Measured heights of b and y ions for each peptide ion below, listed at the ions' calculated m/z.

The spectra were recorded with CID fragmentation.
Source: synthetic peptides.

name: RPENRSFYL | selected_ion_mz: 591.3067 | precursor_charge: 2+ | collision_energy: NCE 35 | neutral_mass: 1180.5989
[249.127,25] <b4^2+>
[254.161,494] <b2>
[295.165,216] <y2>
[327.178,269] <b5^2+>
[343.187,17] <y5^2+>
[370.694,161] <b6^2+>
[383.204,573] <b3>
[400.208,90] <y6^2+>
[442.234,134] <y3>
[444.228,278] <b7^2+>
[464.730,5] <y7^2+>
[497.247,124] <b4>
[513.256,221] <y8^2+>
[653.348,64] <b5>
[685.367,68] <y5>
[799.410,999] <y6>
[887.448,13] <b7>
[928.452,303] <y7>
[1025.505,755] <y8>
[1050.512,3] <b8>

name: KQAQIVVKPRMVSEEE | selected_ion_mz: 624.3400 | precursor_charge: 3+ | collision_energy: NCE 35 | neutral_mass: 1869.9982
[257.161,5] <b2>
[277.103,30] <y2>
[285.174,3] <b5^2+>
[328.198,15] <b3>
[334.708,12] <b6^2+>
[384.242,5] <b7^2+>
[406.146,7] <y3>
[440.197,11] <y7^2+>
[448.290,6] <b8^2+>
[456.257,20] <b4>
[488.724,29] <y8^2+>
[493.178,41] <y4>
[496.816,5] <b9^2+>
[552.771,76] <y9^2+>
[569.341,195] <b5>
[574.867,36] <b10^2+>
[592.246,19] <y5>
[640.387,21] <b11^2+>
[651.840,47] <y11^2+>
[668.409,107] <b6>
[689.921,216] <b12^2+>
[708.382,29] <y12^2+>
[723.287,7] <y6>
[733.437,83] <b13^2+>
[767.477,191] <b7>
[772.411,33] <y13^2+>
[797.958,503] <b14^2+>
[807.930,355] <y14^2+>
[862.480,999] <b15^2+>
[871.959,946] <y15^2+>
[879.388,11] <y7>
[895.572,27] <b8>
[976.440,309] <y8>
[992.625,1] <b9>
[1104.535,56] <y9>
[1203.604,41] <y10>
[1279.767,1] <b11>
[1302.672,14] <y11>
[1415.756,2] <y12>
[1543.815,1] <y13>

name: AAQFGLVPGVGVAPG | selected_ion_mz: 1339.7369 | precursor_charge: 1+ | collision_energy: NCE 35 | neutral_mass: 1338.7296
[400.219,1] <y5>
[418.208,1] <b4>
[475.230,1] <b5>
[499.287,1] <y6>
[556.309,1] <y7>
[588.314,19] <b6>
[653.362,715] <y8>
[687.382,185] <b7>
[752.430,46] <y9>
[784.435,8] <b8>
[841.457,45] <b9>
[865.514,3] <y10>
[922.536,22] <y11>
[940.525,426] <b10>
[997.547,59] <b11>
[1069.604,23] <y12>
[1096.615,499] <b12>
[1167.652,999] <b13>
[1197.663,16] <y13>
[1264.705,20] <b14>

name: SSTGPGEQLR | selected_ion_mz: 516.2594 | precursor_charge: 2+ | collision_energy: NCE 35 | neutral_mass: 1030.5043
[175.071,52] <b2>
[175.119,52] <y1>
[276.119,13] <b3>
[288.203,51] <y2>
[333.140,56] <b4>
[350.193,219] <y6^2+>
[378.704,95] <y7^2+>
[416.262,119] <y3>
[429.227,999] <y8^2+>
[472.743,48] <y9^2+>
[487.215,11] <b6>
[545.304,44] <y4>
[602.326,41] <y5>
[616.257,25] <b7>
[699.378,510] <y6>
[744.316,16] <b8>
[756.400,366] <y7>
[857.400,121] <b9>
[857.448,121] <y8>

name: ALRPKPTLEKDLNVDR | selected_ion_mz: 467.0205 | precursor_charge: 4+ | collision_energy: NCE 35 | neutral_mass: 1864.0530
[171.118,23] <b3^2+>
[175.119,231] <y1>
[185.128,52] <b2>
[189.464,1] <b5^3+>
[195.111,14] <y3^2+>
[252.132,9] <y4^2+>
[255.497,9] <b7^3+>
[283.692,31] <b5^2+>
[290.146,272] <y2>
[293.192,1] <b8^3+>
[308.674,34] <y5^2+>
[330.173,3] <y8^3+>
[332.219,174] <b6^2+>
[336.206,2] <b9^3+>
[341.230,241] <b3>
[366.188,14] <y6^2+>
[367.868,14] <y9^3+>
[378.905,24] <b10^3+>
[382.742,255] <b7^2+>
[389.214,544] <y3>
[417.247,87] <b11^3+>
[430.235,154] <y7^2+>
[433.902,999] <y11^3+>
[438.282,50] <b4>
[454.942,197] <b12^3+>
[476.600,16] <y12^3+>
[492.956,34] <b13^3+>
[494.757,125] <y8^2+>
[503.257,548] <y4>
[525.979,29] <b14^3+>
[551.299,458] <y9^2+>
[560.985,63] <y14^3+>
[564.321,414] <b15^3+>
[566.377,890] <b5>
[567.853,431] <b10^2+>
[601.822,503] <y10^2+>
[616.341,433] <y5>
[625.367,154] <b11^2+>
[650.349,412] <y11^2+>
[663.430,22] <b6>
[681.909,147] <b12^2+>
[714.396,16] <y12^2+>
[731.368,188] <y6>
[738.930,60] <b13^2+>
[762.923,12] <y13^2+>
[764.478,9] <b7>
[788.464,12] <b14^2+>
[845.978,2] <b15^2+>
[859.463,40] <y7>
[877.562,2] <b8>
[897.515,2] <y15^2+>
[988.506,16] <y8>
[1006.604,7] <b9>
[1101.590,5] <y9>

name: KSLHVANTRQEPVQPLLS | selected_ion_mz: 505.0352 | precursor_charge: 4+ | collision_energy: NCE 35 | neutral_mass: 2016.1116
[156.097,1] <b4^3+>
[189.120,1] <b5^3+>
[216.134,3] <b2>
[219.134,51] <y2>
[233.642,4] <b4^2+>
[250.813,2] <b7^3+>
[283.176,7] <b5^2+>
[318.695,16] <b6^2+>
[329.218,4] <b3>
[332.218,4] <y3>
[375.716,9] <b7^2+>
[422.230,58] <b11^3+>
[426.240,8] <b8^2+>
[429.271,40] <y4>
[454.581,21] <b12^3+>
[466.277,15] <b4>
[487.604,85] <b13^3+>
[504.291,1] <b9^2+>
[530.290,337] <b14^3+>
[557.329,15] <y5>
[562.641,191] <b15^3+>
[565.346,8] <b5>
[568.320,8] <b10^2+>
[583.830,13] <y10^2+>
[600.336,999] <b16^3+>
[630.346,27] <y17^3+>
[632.841,21] <b11^2+>
[634.354,5] <y11^2+>
[636.383,16] <b6>
[656.398,10] <y6>
[681.368,9] <b12^2+>
[691.375,12] <y12^2+>
[726.894,5] <y13^2+>
[730.902,54] <b13^2+>
[750.426,3] <b7>
[753.451,3] <y7>
[776.428,2] <y14^2+>
[794.931,197] <b14^2+>
[843.458,2] <b15^2+>
[844.958,1] <y15^2+>
[851.473,2] <b8>
[882.493,2] <y8>
[900.000,99] <b16^2+>
[901.500,28] <y16^2+>
[1007.574,1] <b9>
[1166.653,1] <y10>
[1264.676,1] <b11>

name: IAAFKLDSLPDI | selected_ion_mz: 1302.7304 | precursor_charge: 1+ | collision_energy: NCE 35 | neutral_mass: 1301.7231
[403.234,1] <b4>
[457.266,1] <y4>
[531.329,22] <b5>
[644.413,82] <b6>
[759.440,99] <b7>
[772.409,2] <y7>
[846.472,83] <b8>
[900.504,16] <y8>
[959.556,999] <b9>
[1047.572,12] <y9>
[1056.609,15] <b10>
[1118.609,25] <y10>
[1171.636,119] <b11>
[1189.646,21] <y11>

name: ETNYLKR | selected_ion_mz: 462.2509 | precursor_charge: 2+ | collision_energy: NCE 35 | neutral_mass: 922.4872
[175.119,850] <y1>
[231.098,79] <b2>
[290.184,186] <y4^2+>
[303.214,621] <y2>
[345.140,689] <b3>
[347.206,280] <y5^2+>
[375.195,396] <b6^2+>
[397.730,988] <y6^2+>
[416.298,999] <y3>
[508.204,170] <b4>
[579.361,520] <y4>
[621.288,132] <b5>
[693.404,68] <y5>
[749.383,250] <b6>
[794.452,362] <y6>

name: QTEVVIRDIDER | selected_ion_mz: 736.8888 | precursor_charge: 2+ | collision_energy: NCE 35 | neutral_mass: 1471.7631
[230.114,5] <b2>
[304.162,999] <y2>
[359.156,37] <b3>
[402.204,78] <y6^2+>
[419.188,65] <y3>
[458.225,125] <b4>
[471.256,41] <b8^2+>
[508.280,62] <y8^2+>
[532.273,403] <y4>
[557.293,26] <b5>
[557.814,325] <y9^2+>
[585.312,39] <b10^2+>
[622.336,142] <y10^2+>
[647.299,525] <y5>
[649.833,114] <b11^2+>
[670.377,65] <b6>
[803.401,15] <y6>
[826.478,67] <b7>
[916.485,46] <y7>
[941.505,234] <b8>
[1015.553,32] <y8>
[1054.589,50] <b9>
[1114.621,149] <y9>
[1169.616,886] <b10>
[1243.664,17] <y10>
[1298.659,188] <b11>
[1344.712,21] <y11>

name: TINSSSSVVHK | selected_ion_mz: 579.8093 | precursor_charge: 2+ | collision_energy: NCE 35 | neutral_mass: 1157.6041
[215.139,174] <b2>
[284.172,93] <y2>
[285.174,14] <y5^2+>
[329.182,73] <b3>
[372.206,23] <y7^2+>
[383.240,102] <y3>
[415.722,57] <y8^2+>
[416.214,57] <b4>
[472.743,999] <y9^2+>
[482.309,49] <y4>
[503.246,21] <b5>
[506.757,15] <b10^2+>
[529.285,83] <y10^2+>
[569.341,91] <y5>
[590.278,4] <b6>
[656.373,240] <y6>
[677.310,6] <b7>
[743.405,261] <y7>
[776.378,12] <b8>
[830.437,289] <y8>
[875.447,24] <b9>
[944.480,917] <y9>
[1012.506,124] <b10>
[1057.564,3] <y10>

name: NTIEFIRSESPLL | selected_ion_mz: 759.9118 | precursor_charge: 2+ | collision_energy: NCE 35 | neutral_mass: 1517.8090
[216.098,5] <b2>
[245.186,31] <y2>
[329.182,40] <b3>
[342.239,485] <y3>
[401.227,3] <y7^2+>
[429.271,404] <y4>
[458.225,52] <b4>
[481.259,1] <b8^2+>
[531.303,5] <y9^2+>
[545.780,6] <b9^2+>
[558.313,18] <y5>
[589.296,54] <b10^2+>
[595.824,4] <y10^2+>
[605.293,54] <b5>
[637.822,240] <b11^2+>
[645.345,136] <y6>
[652.366,111] <y11^2+>
[694.364,625] <b12^2+>
[702.890,33] <y12^2+>
[718.377,118] <b6>
[801.446,334] <y7>
[874.478,245] <b7>
[914.531,135] <y8>
[961.510,45] <b8>
[1061.599,161] <y9>
[1090.553,700] <b9>
[1177.585,999] <b10>
[1190.642,207] <y10>
[1274.638,8] <b11>
[1303.726,53] <y11>
[1387.722,6] <b12>